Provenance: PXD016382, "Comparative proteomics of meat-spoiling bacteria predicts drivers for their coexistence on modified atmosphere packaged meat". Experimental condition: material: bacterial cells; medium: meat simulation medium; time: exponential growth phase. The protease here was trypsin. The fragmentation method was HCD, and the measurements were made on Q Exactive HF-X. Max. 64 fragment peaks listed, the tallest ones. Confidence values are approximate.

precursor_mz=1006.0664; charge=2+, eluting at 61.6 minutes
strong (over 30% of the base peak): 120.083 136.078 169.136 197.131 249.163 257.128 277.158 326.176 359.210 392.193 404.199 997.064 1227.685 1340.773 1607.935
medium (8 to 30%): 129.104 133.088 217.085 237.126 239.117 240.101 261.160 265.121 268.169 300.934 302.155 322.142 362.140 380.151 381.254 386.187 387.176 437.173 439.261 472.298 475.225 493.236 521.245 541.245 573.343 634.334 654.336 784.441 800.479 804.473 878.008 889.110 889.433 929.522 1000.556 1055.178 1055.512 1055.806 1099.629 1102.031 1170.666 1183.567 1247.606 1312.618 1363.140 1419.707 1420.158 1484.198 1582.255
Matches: {"QQFPGLIGAVAEQVTIPSR": 0.99}
Precursor mass error: +14.1 ppm
Share of listed intensity explained: 49%
Cleavages seen: 12 of 18
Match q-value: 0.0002
Organism: Brochothrix thermosphacta
Order not shown by the fragments: P4-L6, Q13-V14, P17-R19
Interpreted peaks: immonium F = 120.083 | b2-H2O = 239.117 | b2-NH3 = 240.101 | b2 = 257.128 | internal PGL = 268.169 | internal FPG = 302.155 | y3 = 359.210 | internal PGLI = 381.254 | b3-H2O = 386.187 | b3-NH3 = 387.176 | b3 = 404.199 | y4 = 472.298 | b5-NH3 = 541.245 | y5 = 573.343 | b6-NH3 = 654.336 | b7 = 784.441 | y7 = 800.479 | y16²⁺ = 804.473 | y17²⁺ = 878.008 | y8 = 929.522 | parent-H2O²⁺ = 997.064 | y9 = 1000.556 | y10 = 1099.629 | y11 = 1170.666 | y12 = 1227.685 | y13 = 1340.773 | y16 = 1607.935